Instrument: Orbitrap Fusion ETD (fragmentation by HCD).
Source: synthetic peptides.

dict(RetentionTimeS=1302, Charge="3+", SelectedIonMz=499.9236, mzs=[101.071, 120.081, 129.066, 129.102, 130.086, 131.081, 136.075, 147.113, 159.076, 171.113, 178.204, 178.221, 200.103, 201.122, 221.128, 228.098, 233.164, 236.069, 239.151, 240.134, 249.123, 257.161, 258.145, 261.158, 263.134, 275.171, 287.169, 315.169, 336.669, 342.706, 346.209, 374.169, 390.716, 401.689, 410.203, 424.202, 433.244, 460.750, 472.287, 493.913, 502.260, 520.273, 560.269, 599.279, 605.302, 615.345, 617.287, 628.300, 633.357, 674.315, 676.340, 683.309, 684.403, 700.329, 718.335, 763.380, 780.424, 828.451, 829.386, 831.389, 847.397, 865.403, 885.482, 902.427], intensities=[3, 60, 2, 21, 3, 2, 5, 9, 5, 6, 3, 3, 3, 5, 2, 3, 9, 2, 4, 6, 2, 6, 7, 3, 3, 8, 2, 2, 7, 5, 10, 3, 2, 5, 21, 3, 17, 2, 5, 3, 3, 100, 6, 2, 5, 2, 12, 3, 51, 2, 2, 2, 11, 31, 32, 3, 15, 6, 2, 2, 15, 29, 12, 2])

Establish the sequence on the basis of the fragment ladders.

The precursor ion at m/z 499.9236 carries charge 3+, so its neutral mass is 1496.749 Da.

y series, read from the C-terminus, beginning at water plus a proton (19.018):
y1 147.113: +128.095 = K
y2 275.171: +128.058 = Q
y3 346.209: +71.038 = A
y4 433.244: +87.035 = S
y5 520.273: +87.029 = S
y6 633.357: +113.084 = L/I
y7 780.424: +147.067 = F
End of the y ladder to MH+: 717.33 = residues not identified by this step

b ions: N-terminus first, starting mass one proton (1.007):
b2 257.161: +256.154 = a gap that may be K + Q (this step gives no order)
b(n) 560.269: +303.108 = residues not identified by this step
b(n) 617.287: +57.018 = G
b(n) 718.335: +101.048 = T
b(n) 865.403: +147.068 = F

What the steps support is [256.154 Da][303.108 Da]GTFLSSAQK; they leave the rest open. L is written for L/I.

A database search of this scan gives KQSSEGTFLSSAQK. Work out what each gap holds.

- KQ: calculated 256.154, observed 256.154
- SSE: calculated 303.107, observed 303.108
Total: 1496.747 Da calculated, 1496.749 Da from the precursor.

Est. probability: 99%
Peak assignments:
immonium Q	101.071
b(2)-H2O++	120.081
y(1)-H2O	129.102
y(1)-NH3	130.086
internal GT-CO	131.081
y(1)	147.113
internal GT	159.076
internal AQ	200.103
internal LS	201.122
internal TF-CO	221.128
internal FL-CO	233.164
b(2)-H2O	239.151
b(2)-NH3	240.134
internal TF	249.123
b(2)	257.161
y(2)-NH3	258.145
internal FL	261.158
y(2)	275.171
y(3)	346.209
internal SSAQ	374.169
y(7)++	390.716
b(8)-H2O++	424.202
y(4)	433.244
y(9)-H2O++	460.750
precursor-H2O+++	493.913
y(5)-H2O	502.260
y(5)	520.273
b(5)	560.269
b(6)-H2O	599.279
y(6)-H2O	615.345
b(6)	617.287
y(6)	633.357
b(7)-H2O	700.329
b(7)	718.335
y(7)	780.424
b(8)-H2O	847.397
b(8)	865.403